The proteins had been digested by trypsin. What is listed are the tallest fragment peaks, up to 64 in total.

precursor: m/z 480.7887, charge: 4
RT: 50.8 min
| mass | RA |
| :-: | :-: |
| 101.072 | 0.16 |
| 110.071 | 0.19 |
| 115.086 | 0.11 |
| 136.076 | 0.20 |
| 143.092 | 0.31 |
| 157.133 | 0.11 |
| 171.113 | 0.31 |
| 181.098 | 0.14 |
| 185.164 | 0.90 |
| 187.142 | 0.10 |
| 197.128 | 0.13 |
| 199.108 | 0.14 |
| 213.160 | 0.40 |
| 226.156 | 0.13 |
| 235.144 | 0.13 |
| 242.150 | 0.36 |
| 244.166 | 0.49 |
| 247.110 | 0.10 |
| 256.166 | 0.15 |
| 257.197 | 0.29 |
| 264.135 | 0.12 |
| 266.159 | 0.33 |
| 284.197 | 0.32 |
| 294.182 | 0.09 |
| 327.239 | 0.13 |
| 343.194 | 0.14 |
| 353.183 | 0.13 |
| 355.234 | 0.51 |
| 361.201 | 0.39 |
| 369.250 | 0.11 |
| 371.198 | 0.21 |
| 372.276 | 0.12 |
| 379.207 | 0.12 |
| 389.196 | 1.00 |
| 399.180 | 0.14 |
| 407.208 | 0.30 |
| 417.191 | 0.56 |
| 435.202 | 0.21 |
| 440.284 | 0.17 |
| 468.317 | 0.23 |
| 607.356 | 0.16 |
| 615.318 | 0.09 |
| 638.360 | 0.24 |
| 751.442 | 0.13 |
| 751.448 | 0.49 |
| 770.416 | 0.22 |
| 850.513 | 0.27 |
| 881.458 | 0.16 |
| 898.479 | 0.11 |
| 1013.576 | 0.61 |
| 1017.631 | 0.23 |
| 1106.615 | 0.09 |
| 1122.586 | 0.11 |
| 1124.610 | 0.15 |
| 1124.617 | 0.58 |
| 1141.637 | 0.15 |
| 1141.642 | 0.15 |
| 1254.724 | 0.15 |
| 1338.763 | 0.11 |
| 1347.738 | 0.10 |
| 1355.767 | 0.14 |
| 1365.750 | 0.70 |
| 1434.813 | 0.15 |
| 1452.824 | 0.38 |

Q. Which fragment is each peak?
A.
244.17  y2
638.36  y5
751.45  y6
850.51  y7
1013.58  y8
1141.64  y9
1254.72  y10
1355.77  y11
1452.82  y12
213.16  b2
284.20  b3
355.23  b4
468.32  b5
226.16  y2-18
1124.61  y9-17
1434.81  y12-18
185.16  a2
327.24  a4
242.15  internal-VAA
256.17  internal-AAL
101.07  immonium Q
110.07  immonium H
136.08  immonium Y

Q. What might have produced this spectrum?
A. IVAALPTIQYVLEHKPK
Posterior probability: 99%
Other possibilities: none